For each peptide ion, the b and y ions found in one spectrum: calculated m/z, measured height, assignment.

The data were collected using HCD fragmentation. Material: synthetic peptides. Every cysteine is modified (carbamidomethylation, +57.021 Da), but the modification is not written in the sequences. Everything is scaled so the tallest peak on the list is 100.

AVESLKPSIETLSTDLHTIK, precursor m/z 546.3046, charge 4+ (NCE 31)
147.113 17 y1
171.113 69 b2
260.197 6 y2
300.155 8 b3
306.197 8 y5^2
343.198 2 y9^3
361.245 13 y3
363.711 5 y6^2
387.187 3 b4
414.235 10 y7^2
457.751 30 y8^2
498.303 20 y4
500.271 2 b5
514.293 15 y9^2
518.951 3 y14^3
561.649 5 y15^3
564.817 9 y10^2
611.388 17 y5
628.354 15 y17^3
629.338 4 y11^2
671.369 21 y18^3
678.374 2 b13^2
726.414 24 y6
729.396 4 y13^2
777.922 24 y14^2
812.451 9 b8
827.462 39 y7
841.970 6 y15^2
842.954 2 b16^2
898.512 3 y16^2
914.494 100 y8
925.535 4 b9
942.028 3 y17^2
1027.578 19 y9
1128.626 13 y10
1257.668 4 y11

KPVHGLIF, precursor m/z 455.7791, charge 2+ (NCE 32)
166.086 44 y1
226.155 3 b2
231.645 2 b4^2
260.156 14 b5^2
279.170 16 y2
316.698 28 b6^2
325.223 4 b3
373.240 8 b7^2
462.282 8 b4
519.304 26 b5
586.335 5 y5
632.388 100 b6
745.472 21 b7
782.456 5 y7

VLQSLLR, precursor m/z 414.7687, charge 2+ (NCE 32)
175.119 27 y1
213.160 17 b2
288.203 12 y2
341.218 2 b3
365.235 1 y6^2
401.287 11 y3
488.319 65 y4
616.378 100 y5
729.462 28 y6

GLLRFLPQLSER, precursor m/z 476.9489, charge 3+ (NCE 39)
171.113 16 b2
175.119 68 y1
284.197 6 b3
294.187 6 b5^2
304.162 12 y2
350.729 4 b6^2
365.198 12 y6^2
391.194 79 y3
440.298 87 b4
504.278 100 y4
573.325 6 y9^2
587.366 57 b5
629.867 19 y10^2
632.336 44 y5
700.450 66 b6
729.389 56 y6
842.473 4 y7
925.562 14 b8

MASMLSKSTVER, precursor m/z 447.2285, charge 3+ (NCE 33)
175.119 44 y1
203.085 18 b2
290.117 17 b3
304.162 9 y2
360.206 11 y6^2
375.188 2 b7^2
403.230 9 y3
403.722 19 y7^2
460.264 30 y8^2
504.278 24 y4
525.784 22 y9^2
569.300 43 y10^2
591.310 91 y5
604.819 44 y11^2
719.405 40 y6
806.437 100 y7
919.521 45 y8
1050.561 5 y9

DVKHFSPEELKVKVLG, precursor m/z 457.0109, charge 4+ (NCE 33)
189.123 64 y2
215.103 16 b2
240.632 20 b4^2
258.181 2 y5^2
288.192 8 y3
314.166 8 b5^2
322.229 13 y6^2
343.198 6 b3
357.682 35 b6^2
371.229 16 y10^3
378.771 40 y7^2
406.208 11 b7^2
416.287 21 y4
449.262 3 y12^3
470.730 25 b8^2
480.257 33 b4
494.949 28 y13^3
507.813 4 y9^2
513.284 12 b13^3
515.355 41 y5
535.251 43 b9^2
537.647 32 y14^3
546.307 12 b14^3
556.340 100 y10^2
570.670 6 y15^3
591.793 5 b10^2
599.856 29 y11^2
627.325 16 b5
643.450 25 y6
673.390 8 y12^2
705.375 4 b12^2
714.357 24 b6
741.919 15 y13^2
756.534 5 y7
885.577 5 y8
940.452 3 b8
1014.619 5 y9
1069.495 5 b9

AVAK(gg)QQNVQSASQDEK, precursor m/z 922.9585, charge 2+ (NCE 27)
147.113 7 y1
171.113 6 b2
276.155 26 y2
391.182 24 y3
484.288 32 b4
519.241 19 y4
606.273 55 y5
612.346 22 b5
677.310 29 y6
740.405 22 b6
764.342 66 y7
802.387 48 y13^2
837.906 100 y14^2
854.448 15 b7
892.401 66 y8
953.516 43 b8
991.469 25 y9
1081.575 32 b9
1105.512 50 y10
1233.571 57 y11
1239.644 19 b11
1326.676 9 b12
1361.629 63 y12
1454.735 7 b13
1569.762 7 b14